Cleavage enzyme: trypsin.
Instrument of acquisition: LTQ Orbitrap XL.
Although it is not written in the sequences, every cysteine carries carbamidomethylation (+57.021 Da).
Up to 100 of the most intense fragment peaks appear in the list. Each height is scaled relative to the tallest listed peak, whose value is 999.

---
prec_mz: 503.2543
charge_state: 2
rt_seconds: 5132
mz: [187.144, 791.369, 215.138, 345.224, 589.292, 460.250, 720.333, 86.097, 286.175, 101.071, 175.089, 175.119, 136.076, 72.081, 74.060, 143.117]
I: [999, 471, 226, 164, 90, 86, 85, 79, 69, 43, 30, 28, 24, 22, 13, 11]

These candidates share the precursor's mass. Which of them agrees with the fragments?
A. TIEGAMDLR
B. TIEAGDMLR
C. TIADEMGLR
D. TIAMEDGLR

Candidate D. Compare the matched b and y ions: 3 for A, 3 for B, 6 for C and 8 for D.

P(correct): 99%
Interpreted peaks: a1 74.060, imm. L/I 86.097, y1 175.119, a2 187.144, b2 215.138, b3 286.175, y3 345.224, y4 460.250, y5 589.292, y6 720.333, y7 791.369